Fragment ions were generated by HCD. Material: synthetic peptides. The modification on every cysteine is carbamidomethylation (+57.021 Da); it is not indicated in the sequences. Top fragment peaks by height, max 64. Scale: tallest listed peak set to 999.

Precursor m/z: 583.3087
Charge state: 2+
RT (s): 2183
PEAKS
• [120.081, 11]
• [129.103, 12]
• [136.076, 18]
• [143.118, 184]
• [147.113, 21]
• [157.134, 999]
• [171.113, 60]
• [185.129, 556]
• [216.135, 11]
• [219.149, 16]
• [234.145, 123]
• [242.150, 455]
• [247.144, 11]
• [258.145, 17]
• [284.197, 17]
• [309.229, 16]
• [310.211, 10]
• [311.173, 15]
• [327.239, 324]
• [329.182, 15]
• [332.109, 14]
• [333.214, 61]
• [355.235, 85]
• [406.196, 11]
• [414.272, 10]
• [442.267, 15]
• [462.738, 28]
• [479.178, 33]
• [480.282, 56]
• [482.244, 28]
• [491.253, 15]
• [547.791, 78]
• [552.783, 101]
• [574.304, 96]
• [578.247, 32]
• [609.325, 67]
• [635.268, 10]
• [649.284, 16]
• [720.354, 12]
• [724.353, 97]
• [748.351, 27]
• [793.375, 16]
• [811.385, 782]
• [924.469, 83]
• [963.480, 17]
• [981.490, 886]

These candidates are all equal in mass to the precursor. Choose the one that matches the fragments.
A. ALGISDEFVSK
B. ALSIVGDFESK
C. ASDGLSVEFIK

Answer: A

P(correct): 99%
Peak assignments: a2 (157.134); y9 (981.490); y7 (811.385); b2 (185.129); b3 (242.150); a4 (327.239); internal-LG-CO (143.118); y2 (234.145); y6 (724.353); p-H2O²⁺ (574.304); b4 (355.235); y8 (924.469); y10²⁺ (547.791); y5 (609.325); y3 (333.214); internal-LG (171.113); y4 (480.282); internal-SDEF (479.178); y9-H2O²⁺ (482.244); y8²⁺ (462.738); y1 (147.113); internal-GIS (258.145); y9-H2O (963.480); internal-LGI (284.197); internal-FV-CO (219.149); y7-H2O (793.375); y9²⁺ (491.253); b5 (442.267); internal-SDE (332.109); y1-H2O (129.103); internal-FV (247.144); y2-H2O (216.135); y7²⁺ (406.196); imm(F) (120.081); a5 (414.272)